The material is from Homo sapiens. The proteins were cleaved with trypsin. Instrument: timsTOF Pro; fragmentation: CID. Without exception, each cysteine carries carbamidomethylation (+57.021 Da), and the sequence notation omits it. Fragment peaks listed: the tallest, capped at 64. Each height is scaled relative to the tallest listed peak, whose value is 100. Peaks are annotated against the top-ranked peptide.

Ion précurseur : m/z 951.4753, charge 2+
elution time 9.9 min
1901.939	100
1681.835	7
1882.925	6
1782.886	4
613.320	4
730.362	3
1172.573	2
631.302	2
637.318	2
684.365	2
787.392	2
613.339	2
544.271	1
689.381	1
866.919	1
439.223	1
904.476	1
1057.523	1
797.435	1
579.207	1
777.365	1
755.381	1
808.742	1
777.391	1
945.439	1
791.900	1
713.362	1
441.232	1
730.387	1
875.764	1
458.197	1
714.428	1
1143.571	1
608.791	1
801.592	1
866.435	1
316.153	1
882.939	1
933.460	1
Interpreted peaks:
| m/z | ion |
|---|---|
| 613.320 | y5 |
| 1172.573 | y12 |
| 544.271 | b7 |
| 631.302 | b8 |
| 787.392 | b10 |
| 1681.835 | b19 |
| 1782.886 | b20 |
| 882.939 | b20-H2O 2+ |
| 1901.939 | p |
Match: ATGGGLSSVGGGSSTIKYTTT - high
Chemical formula: C79H132N22O32
Theoretical neutral mass: 1900.9378 Da
Mass error: -0.9 ppm
Intensity explained: 74%
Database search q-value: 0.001
Source protein: Keratin, type II cytoskeletal 6B (KRT6B, P04259)
Observed mass: 1900.936 Da
Stretches of unproven order: A1-S7, G11-I16, K17-T19